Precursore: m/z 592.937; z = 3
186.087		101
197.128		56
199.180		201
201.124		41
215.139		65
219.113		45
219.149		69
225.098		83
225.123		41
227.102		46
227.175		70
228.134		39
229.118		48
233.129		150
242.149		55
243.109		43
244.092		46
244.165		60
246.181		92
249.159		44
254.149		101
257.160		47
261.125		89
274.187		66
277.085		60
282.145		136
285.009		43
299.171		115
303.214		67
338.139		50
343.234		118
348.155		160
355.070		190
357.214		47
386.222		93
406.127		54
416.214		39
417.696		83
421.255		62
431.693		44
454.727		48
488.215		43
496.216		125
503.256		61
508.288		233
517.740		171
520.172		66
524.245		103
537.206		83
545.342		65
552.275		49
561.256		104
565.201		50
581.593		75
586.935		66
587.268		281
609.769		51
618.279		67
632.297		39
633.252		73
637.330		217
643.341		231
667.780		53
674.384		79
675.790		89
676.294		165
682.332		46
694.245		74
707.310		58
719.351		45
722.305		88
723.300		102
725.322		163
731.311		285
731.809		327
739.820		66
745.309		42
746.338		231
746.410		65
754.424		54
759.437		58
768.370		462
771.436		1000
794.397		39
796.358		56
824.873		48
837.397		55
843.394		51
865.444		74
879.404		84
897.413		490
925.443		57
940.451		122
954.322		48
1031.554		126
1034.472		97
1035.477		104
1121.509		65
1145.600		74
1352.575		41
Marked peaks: 186.087 is b2, 257.160 is y2-NH3, 274.187 is y2, 282.145 is b3-NH3, 299.171 is b3, 421.255 is y3, 431.693 is b8-H2O^2, 496.216 is b9-H2O^2, 508.288 is y4, 517.740 is y8^2, 524.245 is b5-H2O, 561.256 is y9^2, 586.935 is parent-H2O^3, 609.769 is y10-NH3^2, 618.279 is y10^2, 637.330 is y5, 675.790 is y11^2, 725.322 is b7-H2O, 731.311 is y12-NH3^2, 731.809 is y12-NH3^2 iso1, 739.820 is y12^2, 768.370 is y6, 796.358 is y13^2, 824.873 is y14^2, 879.404 is y7-H2O, 897.413 is y7, 1034.472 is y8, 1035.477 is y8 iso1, 1121.509 is y9
Best candidate: QGLQDNSHEMESFVR, probability 99%
Mods: none; Molecular formula: C73H113N23O27S; Cleavages seen: 13 of 14; From protein: magnesium chelatase (CT1955, H2VFJ5); Organism: Chlorobaculum tepidum; Precursor neutral mass: 1775.789 Da
Apparently also in the isolation window: ILM[+15.9949]EENPYPELERK/3 at m/z 592.97, with 227.175 is b2, 303.214 is y2, 503.256 is b4, 545.342 is y4, 632.297 is b5, 674.384 is y5, 746.338 is b6, 771.436 is y6, 843.394 is b7, 1031.554 is y8, 1145.600 is y9

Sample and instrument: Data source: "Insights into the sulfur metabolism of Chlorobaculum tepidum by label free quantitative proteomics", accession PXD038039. The sample was taken from Chlorobaculum tepidum TLS. Digestion of the proteins employed trypsin. Tandem mass spectra were obtained by HCD.